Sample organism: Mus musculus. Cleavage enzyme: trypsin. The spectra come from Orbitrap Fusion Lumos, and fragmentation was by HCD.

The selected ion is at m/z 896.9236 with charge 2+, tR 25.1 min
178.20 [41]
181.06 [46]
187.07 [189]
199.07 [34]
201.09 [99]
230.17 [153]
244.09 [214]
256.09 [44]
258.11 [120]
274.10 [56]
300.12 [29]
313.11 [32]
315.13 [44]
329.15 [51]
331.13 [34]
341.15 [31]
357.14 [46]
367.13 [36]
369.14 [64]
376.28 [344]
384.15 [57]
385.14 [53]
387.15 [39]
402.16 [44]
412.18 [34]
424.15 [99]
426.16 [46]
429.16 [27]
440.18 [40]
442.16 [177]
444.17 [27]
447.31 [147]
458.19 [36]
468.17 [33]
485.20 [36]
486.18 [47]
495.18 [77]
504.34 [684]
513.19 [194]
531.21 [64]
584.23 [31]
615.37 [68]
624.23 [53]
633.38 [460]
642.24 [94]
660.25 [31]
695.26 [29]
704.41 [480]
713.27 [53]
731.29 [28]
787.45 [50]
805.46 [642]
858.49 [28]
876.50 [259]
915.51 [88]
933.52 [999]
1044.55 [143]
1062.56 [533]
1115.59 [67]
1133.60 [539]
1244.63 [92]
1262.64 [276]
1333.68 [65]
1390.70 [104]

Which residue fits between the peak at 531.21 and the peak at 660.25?
Delta = 129.04; match: glutamate (E) (residue mass 129.04).

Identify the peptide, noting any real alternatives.
ESGEGAEAEGATAEGAK[TMT6plex] - high, 99%

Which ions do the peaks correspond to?
187.07  int(GE)
199.07  b2-H2O+
201.09  int(AE)
230.17  whole tag
244.09  int(GEG)
256.09  b3-H2O+
258.11  int(EGA)
274.10  b3+
315.13  int(GEGA)
329.15  int(GAEA)
331.13  int(SGEG)
376.28  y1+
385.14  b4-H2O+
387.15  int(EGAE)
442.16  b5-H2O+
447.31  y2+
504.34  y3+
513.19  b6-H2O+
531.21  b6+
615.37  y4-H2O+
633.38  y4+
642.24  b7-H2O+
660.25  b7+
704.41  y5+
713.27  b8-H2O+
731.29  b8+
787.45  y6-H2O+
805.46  y6+
858.49  y7-H2O+
876.50  y7+
915.51  y8-H2O+
933.52  y8+
1044.55  y9-H2O+
1062.56  y9+
1115.59  y10-H2O+
1133.60  y10+
1244.63  y11-H2O+
1262.64  y11+
1333.68  y12+
1390.70  y13+

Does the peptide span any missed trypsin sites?
There are none.

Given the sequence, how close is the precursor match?
+0.1 ppm, based on a calculated m/z of 896.9236.